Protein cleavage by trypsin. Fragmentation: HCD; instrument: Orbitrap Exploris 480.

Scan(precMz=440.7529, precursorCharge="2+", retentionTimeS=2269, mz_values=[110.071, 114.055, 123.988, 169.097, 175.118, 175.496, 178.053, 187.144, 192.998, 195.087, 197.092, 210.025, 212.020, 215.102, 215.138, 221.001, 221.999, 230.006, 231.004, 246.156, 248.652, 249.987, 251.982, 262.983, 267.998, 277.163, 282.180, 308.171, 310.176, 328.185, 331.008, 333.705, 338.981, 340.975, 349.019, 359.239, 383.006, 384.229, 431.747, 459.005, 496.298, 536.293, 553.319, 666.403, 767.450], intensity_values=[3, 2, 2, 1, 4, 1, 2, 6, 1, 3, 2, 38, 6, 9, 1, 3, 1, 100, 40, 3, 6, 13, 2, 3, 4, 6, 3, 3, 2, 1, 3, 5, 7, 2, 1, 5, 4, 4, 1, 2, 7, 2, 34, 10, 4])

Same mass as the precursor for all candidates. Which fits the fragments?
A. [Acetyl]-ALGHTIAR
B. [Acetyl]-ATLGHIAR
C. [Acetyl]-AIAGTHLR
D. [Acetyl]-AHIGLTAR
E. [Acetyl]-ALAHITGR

B, sequence [Acetyl]-ATLGHIAR.

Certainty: 99%
Peak labels: 553.319 -> y5; 666.403 -> y6; 215.102 -> b2; 496.298 -> y4; 248.652 -> y4++; 277.163 -> y5++; 359.239 -> y3; 333.705 -> y6++; 175.118 -> y1; 384.229 -> y7++; 767.450 -> y7; 110.071 -> H immonium; 308.171 -> internal-LGH; 246.156 -> y2; 197.092 -> b2-H2O; 310.176 -> b3-H2O; 114.055 -> b1; 536.293 -> y5-NH3; 431.747 -> precursor-H2O++; 328.185 -> b3